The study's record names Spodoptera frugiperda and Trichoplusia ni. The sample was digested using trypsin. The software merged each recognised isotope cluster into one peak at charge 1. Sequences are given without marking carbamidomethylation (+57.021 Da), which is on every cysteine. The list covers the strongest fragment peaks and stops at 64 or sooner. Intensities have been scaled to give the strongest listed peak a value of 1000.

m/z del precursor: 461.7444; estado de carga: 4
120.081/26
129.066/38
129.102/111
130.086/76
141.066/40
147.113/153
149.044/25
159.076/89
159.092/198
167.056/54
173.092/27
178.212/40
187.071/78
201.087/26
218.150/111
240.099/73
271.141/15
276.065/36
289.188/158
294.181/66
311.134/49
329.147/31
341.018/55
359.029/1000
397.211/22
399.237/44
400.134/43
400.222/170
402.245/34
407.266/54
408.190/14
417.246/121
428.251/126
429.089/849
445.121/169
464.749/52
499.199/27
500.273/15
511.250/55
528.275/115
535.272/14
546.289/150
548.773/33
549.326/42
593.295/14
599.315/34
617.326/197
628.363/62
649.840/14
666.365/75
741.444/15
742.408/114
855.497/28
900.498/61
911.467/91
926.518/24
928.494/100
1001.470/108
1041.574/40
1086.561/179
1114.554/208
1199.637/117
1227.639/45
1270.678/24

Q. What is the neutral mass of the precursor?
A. From (m/z − 1.00728) × 4 we get 1842.948 Da.

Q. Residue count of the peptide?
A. 16 residues long.

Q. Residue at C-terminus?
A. Lysine, written K.

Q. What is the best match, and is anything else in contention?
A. GEWNKKEELLAEQAAK [0.99]

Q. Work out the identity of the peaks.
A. 1114.554 b9+, 159.092 imm(W), 617.326 y6+, 1086.561 a9+, 400.222 y4-NH3+, 289.188 y3+, 147.113 y1+, 546.289 y5+, 417.246 y4+, 1199.637 a10+, 528.275 y5-H2O+, 218.150 y2+, 129.102 y1-H2O+, 1001.470 b8+, 159.076 a2+, 187.071 b2+, 130.086 y1-NH3+, 311.134 internal AEQ-H2O, 1227.639 b10+, 399.237 y4-H2O+, 599.315 y6-H2O+, 548.773 b9-H2O++, 329.147 internal AEQ, 500.273 internal KEEL, 271.141 internal QAA, 649.840 b11++

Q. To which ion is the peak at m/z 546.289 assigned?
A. That peak, m/z 546.289, is y5+: the last 5 residues (EQAAK), charge 1+.

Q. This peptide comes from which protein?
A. Protein krasavietz (LOC118277949, A0A9R0EQT0, Spodoptera frugiperda), residues 305 to 320 (other genes whose proteins hold it: 2).